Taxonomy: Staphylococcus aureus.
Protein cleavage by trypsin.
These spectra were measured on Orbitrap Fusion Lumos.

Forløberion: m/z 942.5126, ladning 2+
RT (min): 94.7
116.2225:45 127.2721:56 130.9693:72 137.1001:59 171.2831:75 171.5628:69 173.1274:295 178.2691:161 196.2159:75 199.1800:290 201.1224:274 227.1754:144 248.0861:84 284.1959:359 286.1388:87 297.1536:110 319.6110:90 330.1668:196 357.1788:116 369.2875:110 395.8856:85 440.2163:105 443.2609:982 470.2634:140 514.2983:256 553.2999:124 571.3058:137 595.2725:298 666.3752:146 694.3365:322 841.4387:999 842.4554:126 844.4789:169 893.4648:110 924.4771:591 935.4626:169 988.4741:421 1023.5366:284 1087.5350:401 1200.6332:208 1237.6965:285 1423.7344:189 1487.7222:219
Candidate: LLGIDATIVM[+15.9949]PETAPQAK, 99%
Modifications: oxidation on M10 | Chemical formula: C83H142N20O27S | Error: +1.7 ppm | Explained intensity: 61% | Backbone bonds with an ion: 9 of 17 | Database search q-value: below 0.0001 | Residues whose order the peaks leave open: D5-T7, P11-T13, P15-K18
Annotation: 841.4387 y8; 443.2609 y4; 924.4771 y9-CH4SO; 988.4741 y9; 1087.5350 y10; 284.1959 b3; 199.1800 a2; 201.1224 y2-NH3; 514.2983 y5; 1487.7222 y14; 1200.6332 y11; 1423.7344 b14-H2O; 666.3752 b7-H2O; 227.1754 b2; 357.1788 int. GIDA; 297.1536 int. APQ; 286.1388 int. GID